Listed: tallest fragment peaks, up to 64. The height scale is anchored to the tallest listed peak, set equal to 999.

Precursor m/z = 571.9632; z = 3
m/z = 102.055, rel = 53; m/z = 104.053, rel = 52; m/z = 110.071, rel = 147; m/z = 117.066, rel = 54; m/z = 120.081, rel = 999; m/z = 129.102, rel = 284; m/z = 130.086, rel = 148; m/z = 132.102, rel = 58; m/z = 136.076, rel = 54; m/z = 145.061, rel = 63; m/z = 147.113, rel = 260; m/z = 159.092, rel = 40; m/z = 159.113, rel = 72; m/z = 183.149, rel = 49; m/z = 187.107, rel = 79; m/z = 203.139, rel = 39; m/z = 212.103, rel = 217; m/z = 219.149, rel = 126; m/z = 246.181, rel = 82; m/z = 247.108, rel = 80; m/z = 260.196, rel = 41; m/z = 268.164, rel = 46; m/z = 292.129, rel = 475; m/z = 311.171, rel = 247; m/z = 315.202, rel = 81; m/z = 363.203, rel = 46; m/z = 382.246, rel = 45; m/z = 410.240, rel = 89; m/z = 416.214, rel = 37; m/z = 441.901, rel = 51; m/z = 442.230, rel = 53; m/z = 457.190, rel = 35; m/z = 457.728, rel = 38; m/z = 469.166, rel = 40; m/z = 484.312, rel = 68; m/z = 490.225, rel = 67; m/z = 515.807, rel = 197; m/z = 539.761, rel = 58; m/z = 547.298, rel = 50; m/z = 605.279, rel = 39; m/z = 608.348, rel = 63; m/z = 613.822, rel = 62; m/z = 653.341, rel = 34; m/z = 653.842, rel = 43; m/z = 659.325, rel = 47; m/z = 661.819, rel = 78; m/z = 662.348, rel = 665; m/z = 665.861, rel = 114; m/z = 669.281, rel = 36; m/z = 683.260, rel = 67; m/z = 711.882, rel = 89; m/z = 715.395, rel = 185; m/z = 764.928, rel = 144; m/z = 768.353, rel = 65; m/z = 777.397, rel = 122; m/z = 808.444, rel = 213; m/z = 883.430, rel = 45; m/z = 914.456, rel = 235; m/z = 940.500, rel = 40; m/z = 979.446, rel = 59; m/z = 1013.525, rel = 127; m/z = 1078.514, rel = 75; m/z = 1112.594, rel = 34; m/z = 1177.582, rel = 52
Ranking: {"SGFVPNVVHSSEEVVK": "99%"}
Modified residues: none
Explained intensity: 62%
Cleavages seen: 10 of 15
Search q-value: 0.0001
Protein's organism: Homo sapiens
Stretches of unproven order: S1-G2, S10-V14
Annotation: [(120.08, "F immonium"), (662.35, "y12++"), (292.13, "b3"), (129.10, "y1-H2O"), (147.11, "y1"), (311.17, "internal-VPN"), (914.46, "y8"), (212.10, "internal-PN"), (130.09, "y1-NH3"), (110.07, "H immonium"), (1013.53, "y9"), (777.40, "y7"), (711.88, "y13++"), (410.24, "internal-VPNV"), (246.18, "y2"), (145.06, "b2"), (613.82, "y11++"), (117.07, "a2"), (102.06, "E immonium"), (547.30, "internal-PNVVH"), (653.84, "y12-H2O++ 13C"), (457.73, "y8++"), (1112.59, "y10"), (653.34, "y12-H2O++")]

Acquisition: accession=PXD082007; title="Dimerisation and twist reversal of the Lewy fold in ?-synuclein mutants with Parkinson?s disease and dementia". Derived from Homo sapiens. Recorded for this sample: material: brain; extract: sarkosyl-insoluble fraction; method: label-free LC-MS/MS, Q Exactive Plus. The digest was prepared with trypsin. For these spectra the fragmentation method was HCD.